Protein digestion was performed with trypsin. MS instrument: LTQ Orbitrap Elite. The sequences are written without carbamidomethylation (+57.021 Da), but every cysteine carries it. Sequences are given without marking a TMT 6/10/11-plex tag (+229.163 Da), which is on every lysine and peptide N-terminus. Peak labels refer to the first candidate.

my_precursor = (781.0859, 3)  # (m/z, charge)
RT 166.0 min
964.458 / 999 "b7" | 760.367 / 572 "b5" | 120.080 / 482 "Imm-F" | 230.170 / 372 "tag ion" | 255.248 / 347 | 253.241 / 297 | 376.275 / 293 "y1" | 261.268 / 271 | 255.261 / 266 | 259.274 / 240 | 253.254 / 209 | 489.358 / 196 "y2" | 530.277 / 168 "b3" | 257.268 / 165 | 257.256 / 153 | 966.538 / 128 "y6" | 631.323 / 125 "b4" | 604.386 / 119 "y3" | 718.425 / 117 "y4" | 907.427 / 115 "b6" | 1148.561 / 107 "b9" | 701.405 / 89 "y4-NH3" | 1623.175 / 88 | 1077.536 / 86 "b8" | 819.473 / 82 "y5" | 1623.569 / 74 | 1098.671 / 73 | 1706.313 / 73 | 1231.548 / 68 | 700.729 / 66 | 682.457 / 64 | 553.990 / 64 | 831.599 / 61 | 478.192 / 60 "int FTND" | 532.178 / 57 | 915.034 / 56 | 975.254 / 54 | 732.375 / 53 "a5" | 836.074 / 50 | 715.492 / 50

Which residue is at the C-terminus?
Residue: lysine (K).

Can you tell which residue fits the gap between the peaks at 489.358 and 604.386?
Observed difference: 115.028. Matching residue: aspartate (D). Residue mass: 115.027.

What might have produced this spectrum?
ANDTEFGLAAGVFTNDLK
Chance of being right: 0.99
Not ruled out: none in contention

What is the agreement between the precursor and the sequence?
The calculated value is m/z 781.0862, and the resulting error is -0.4 ppm.